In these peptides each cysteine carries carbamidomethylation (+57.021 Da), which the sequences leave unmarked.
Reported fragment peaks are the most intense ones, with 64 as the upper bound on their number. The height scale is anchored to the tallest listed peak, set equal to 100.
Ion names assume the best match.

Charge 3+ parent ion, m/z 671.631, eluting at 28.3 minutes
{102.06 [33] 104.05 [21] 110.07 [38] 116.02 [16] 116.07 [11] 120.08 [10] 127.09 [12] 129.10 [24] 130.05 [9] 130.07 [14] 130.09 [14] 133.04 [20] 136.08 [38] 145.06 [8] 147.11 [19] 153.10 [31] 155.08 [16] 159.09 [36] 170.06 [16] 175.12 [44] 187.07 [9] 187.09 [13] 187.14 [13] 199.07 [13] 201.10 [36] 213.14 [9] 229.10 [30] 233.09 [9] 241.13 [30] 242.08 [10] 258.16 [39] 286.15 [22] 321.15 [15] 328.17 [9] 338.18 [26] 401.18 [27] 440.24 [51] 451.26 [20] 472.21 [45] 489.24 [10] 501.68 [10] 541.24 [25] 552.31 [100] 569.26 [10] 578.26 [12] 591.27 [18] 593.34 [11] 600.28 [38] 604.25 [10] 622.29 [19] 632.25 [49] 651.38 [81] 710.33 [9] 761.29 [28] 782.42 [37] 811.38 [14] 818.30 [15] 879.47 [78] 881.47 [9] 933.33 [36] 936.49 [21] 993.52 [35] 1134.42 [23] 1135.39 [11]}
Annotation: 102.06 is Imm-E, 104.05 is Imm-M, 127.09 is internal-GP-CO, 133.04 is Imm-C(cam), 136.08 is Imm-Y, 145.06 is internal-SG, 155.08 is internal-GP, 175.12 is y1, 187.07 is internal-DA, 201.10 is internal-PM-CO, 229.10 is internal-PM, 258.16 is a2, 286.15 is b2, 321.15 is y2-NH3, 328.17 is internal-PMV, 338.18 is y2, 401.18 is b3, 440.24 is y7++, 451.26 is y3, 472.21 is b4, 501.68 is b9-H2O++, 552.31 is y4, 604.25 is a5, 632.25 is b5, 651.38 is y5, 761.29 is b6, 782.42 is y6, 818.30 is b7, 879.47 is y7, 933.33 is b8, 936.49 is y8, 993.52 is y9, 1134.42 is b11
Possible peptides:
  REDACEGDSGGPMVTLYR, 0.99
Modifications: only the fixed ones | Molecular formula: C81H129N25O31S2 | Bonds covered: 16 of 17 | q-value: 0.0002 | Source protein: Vitamin K-dependent protein C (proc, A0A1S3LUK3) | Protein positions: 372-389 | Neutral mass: 2011.871 Da | Order taken from the database: R1-E2

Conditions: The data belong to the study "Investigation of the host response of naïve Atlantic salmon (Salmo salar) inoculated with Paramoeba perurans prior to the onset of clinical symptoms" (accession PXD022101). The sample derives from Salmo salar. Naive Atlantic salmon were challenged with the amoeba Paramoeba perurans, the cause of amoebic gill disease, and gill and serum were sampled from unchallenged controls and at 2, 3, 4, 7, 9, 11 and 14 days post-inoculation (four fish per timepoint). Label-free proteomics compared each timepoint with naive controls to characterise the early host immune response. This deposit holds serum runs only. Recorded for this sample: material: blood serum. Enzymatic digestion was performed using trypsin. Setup: Q Exactive, HCD.